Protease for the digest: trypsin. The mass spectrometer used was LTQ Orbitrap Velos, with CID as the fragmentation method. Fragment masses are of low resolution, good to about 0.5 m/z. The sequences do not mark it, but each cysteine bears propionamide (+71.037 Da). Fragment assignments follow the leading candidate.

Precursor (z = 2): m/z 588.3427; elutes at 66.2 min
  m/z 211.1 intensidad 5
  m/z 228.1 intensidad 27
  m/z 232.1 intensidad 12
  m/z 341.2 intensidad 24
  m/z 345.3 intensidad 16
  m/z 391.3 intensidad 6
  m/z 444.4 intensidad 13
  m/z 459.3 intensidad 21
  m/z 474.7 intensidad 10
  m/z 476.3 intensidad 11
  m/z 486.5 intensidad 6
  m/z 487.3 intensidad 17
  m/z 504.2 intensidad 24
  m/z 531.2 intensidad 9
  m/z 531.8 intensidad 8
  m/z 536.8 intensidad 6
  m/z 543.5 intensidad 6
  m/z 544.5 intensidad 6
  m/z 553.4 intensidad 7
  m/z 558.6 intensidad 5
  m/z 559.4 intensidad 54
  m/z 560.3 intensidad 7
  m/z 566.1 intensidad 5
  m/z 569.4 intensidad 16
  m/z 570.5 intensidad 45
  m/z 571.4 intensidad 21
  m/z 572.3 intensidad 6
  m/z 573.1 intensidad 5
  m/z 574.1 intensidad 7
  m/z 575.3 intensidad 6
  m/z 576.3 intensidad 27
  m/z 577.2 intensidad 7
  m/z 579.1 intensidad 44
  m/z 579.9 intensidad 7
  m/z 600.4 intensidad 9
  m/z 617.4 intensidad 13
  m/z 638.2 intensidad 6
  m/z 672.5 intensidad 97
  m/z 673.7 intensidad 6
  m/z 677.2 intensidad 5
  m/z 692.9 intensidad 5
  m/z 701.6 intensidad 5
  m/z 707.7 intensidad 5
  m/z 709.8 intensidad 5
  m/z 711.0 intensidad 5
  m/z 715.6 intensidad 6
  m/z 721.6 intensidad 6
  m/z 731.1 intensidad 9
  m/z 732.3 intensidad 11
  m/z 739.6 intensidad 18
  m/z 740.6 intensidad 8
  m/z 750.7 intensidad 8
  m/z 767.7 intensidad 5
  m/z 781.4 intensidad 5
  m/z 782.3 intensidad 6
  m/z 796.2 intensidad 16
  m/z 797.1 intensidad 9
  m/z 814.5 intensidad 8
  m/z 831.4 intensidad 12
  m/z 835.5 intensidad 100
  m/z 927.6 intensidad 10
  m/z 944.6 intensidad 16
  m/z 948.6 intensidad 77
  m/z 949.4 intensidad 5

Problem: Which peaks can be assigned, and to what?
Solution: 835.5 y7; 672.5 y6; 948.6 y8; 559.4 y5; 579.1 precursor-H2O++; 228.1 b2; 504.2 b4; 341.2 b3; 487.3 b4-NH3; 944.6 b8; 345.3 y3; 617.4 b5; 444.4 y4; 831.4 b7; 232.1 y2; 476.3 a4; 732.3 b6; 927.6 b8-NH3; 600.4 b5-NH3; 531.8 y9++; 814.5 b7-NH3; 560.3 y5 isotope; 949.4 y8 isotope; 211.1 b2-NH3

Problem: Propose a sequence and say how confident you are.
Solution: {"LNLYLDVLGR": "99%"}

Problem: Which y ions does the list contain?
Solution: y2, y3, y4, y5, y6, y7, y8 and y9.

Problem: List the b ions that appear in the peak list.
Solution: b2, b3, b4, b5, b6, b7 and b8.

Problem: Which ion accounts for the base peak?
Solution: The ion observed at m/z 835.5 is y7. It represents the last 7 residues (YLDVLGR), charge 1+.

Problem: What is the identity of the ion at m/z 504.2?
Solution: The signal at m/z 504.2 is annotated b4: the first 4 residues (LNLY), charge 1+.